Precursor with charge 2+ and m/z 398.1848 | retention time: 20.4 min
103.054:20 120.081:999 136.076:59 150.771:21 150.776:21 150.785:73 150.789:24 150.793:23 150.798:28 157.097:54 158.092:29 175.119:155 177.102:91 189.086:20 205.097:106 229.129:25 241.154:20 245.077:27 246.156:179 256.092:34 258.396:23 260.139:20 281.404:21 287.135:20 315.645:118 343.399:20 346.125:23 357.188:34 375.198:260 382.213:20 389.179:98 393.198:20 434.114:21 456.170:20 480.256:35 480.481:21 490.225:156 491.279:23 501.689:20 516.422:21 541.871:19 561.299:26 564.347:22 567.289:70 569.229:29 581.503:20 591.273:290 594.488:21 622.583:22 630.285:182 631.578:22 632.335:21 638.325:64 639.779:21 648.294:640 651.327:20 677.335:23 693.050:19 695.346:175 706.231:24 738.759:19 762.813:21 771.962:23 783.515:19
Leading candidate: FGTDEAR - 0.99
Formula: C33H50N10O13
Calculated mass: 794.3559 Da
Share of listed intensity explained: 71%
Bonds covered: 6 of 6
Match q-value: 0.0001
From protein: Elongation factor Tu, chloroplastic (CHLRE_12g516200v5, A8JHX9)
Taxon: Chlamydomonas reinhardtii
Ions assigned: 120.081 imm. F, 648.294 y6, 591.273 y5, 375.198 y3, 630.285 y6-H2O, 246.156 y2, 490.225 y4, 175.119 y1, 315.645 y6-H2O²⁺, 205.097 b2, 389.179 p-H2O²⁺, 177.102 a2, 357.188 y3-H2O, 158.092 y1-NH3, 245.077 internal DE, 229.129 y2-NH3, 346.125 internal TDE, 287.135 y5-H2O²⁺

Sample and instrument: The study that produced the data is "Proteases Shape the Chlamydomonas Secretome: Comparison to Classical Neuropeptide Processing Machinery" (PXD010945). Taxon: Chlamydomonas reinhardtii. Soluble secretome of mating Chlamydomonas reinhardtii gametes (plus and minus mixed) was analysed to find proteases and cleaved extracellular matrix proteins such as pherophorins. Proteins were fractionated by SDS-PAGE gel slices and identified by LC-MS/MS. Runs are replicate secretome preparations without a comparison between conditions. Recorded for this sample: material: soluble secretome of mating gametes; extract: SDS-PAGE gel slice, tryptic digest. The digesting enzyme was trypsin. Instrument: Orbitrap Fusion.